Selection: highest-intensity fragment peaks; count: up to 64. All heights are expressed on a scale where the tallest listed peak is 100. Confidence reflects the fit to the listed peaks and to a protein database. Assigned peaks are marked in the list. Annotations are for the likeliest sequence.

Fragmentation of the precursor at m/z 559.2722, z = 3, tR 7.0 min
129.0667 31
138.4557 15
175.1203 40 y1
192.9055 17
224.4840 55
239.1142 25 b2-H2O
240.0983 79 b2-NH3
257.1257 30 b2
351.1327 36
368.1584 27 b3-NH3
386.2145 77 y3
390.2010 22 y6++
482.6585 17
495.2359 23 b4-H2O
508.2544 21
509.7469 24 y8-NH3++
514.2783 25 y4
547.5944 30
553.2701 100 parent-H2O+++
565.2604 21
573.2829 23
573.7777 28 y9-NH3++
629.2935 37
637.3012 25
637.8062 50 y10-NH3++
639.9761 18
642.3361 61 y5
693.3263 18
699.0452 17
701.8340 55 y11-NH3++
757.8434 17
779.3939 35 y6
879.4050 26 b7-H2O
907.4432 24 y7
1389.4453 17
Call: QQQQQQQHQQPNR
P(correct): 99%
PTMs: none | Precursor error: +0.8 ppm | Explained intensity: 64% | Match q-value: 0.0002 | From protein: GRB10-interacting GYF protein 2 (GIGYF2, Q6Y7W6)

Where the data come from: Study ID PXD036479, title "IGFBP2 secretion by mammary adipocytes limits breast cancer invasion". The material is from Homo sapiens. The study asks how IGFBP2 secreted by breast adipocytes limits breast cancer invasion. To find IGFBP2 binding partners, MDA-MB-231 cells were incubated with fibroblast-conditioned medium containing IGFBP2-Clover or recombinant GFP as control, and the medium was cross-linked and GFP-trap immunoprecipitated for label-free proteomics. Sample conditions: material: conditioned medium; extract: GFP-trap immunoprecipitation after DTBP cross-linking. The digestion used trypsin. Fragment spectra were generated by HCD and measured on Q Exactive HF.